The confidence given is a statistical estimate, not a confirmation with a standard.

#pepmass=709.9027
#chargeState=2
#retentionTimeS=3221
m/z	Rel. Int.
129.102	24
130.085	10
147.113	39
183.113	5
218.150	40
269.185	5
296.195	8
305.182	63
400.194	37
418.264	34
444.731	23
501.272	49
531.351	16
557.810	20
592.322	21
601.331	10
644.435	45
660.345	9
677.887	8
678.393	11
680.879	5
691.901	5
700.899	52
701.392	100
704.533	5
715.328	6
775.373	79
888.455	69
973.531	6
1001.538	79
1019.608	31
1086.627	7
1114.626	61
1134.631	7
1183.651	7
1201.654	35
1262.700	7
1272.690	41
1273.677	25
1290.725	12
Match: RQDFLDILLSAK, 0.99
PTMs: none
Theoretical neutral mass: 1417.7929 Da
Error: -1.5 ppm
Precursor neutral mass: 1417.791 Da
Peak labels: 129.102 -> y1-H2O; 130.085 -> y1-NH3; 147.113 -> y1; 218.150 -> y2; 305.182 -> y3; 400.194 -> b3; 418.264 -> y4; 444.731 -> b7^2; 501.272 -> b8^2; 531.351 -> y5; 557.810 -> b9^2; 592.322 -> b10-H2O^2; 601.331 -> b10^2; 644.435 -> y6; 660.345 -> b5; 700.899 -> precursor-H2O^2; 701.392 -> precursor-NH3^2; 775.373 -> b6; 888.455 -> b7; 1001.538 -> b8; 1019.608 -> y9; 1086.627 -> a9; 1114.626 -> b9; 1134.631 -> y10; 1183.651 -> b10-H2O; 1201.654 -> b10; 1262.700 -> y11; 1272.690 -> b11

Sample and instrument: Experimental condition: run type: standard. Fragmentation was carried out by HCD. Source: synthetic peptides.